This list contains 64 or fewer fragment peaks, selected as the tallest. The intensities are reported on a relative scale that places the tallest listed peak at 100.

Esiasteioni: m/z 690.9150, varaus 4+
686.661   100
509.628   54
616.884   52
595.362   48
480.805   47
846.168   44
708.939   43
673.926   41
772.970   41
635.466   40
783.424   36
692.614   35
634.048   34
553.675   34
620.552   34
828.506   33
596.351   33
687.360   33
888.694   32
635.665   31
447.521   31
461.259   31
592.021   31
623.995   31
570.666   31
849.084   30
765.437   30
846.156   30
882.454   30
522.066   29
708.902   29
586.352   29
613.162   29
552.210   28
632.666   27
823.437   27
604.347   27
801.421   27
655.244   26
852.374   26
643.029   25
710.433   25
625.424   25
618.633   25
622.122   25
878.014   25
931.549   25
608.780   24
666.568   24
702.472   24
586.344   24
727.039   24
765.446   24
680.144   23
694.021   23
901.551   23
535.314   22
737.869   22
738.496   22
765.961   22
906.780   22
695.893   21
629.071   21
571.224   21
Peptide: ILKRNLYSDLQALGSKVKAQKKKM
Probability: 90%
Alternative assignments: -
Modified residues: none; Monoisotopic mass: 2759.6208 Da; Precursor error: +3.7 ppm; Explained intensity: 22%; Bonds covered: 9 of 23; Observed mass: 2759.631 Da; Order taken from the database: I1-N5, S8-L10, A12-L13, G14-K16, K18-K22, K23-M24
Labelled peaks:
686.661 parent-NH3^4
616.884 y11^2
480.805 y8^2
708.939 y13^2
772.970 y14^2
634.048 b17^3
828.506 b22^3
625.424 b5
878.014 y16-H2O^2
901.551 b7
738.496 b6

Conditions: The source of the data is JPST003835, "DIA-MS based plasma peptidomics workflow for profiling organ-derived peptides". The sample was prepared from Mus musculus. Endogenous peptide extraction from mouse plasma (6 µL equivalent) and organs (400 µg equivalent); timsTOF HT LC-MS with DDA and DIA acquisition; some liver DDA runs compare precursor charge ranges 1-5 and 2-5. Sample details: material: liver; extract: endogenous peptide extract. Take into account that no protease digestion was applied to these peptides. The instrument in this experiment was timsTOF HT.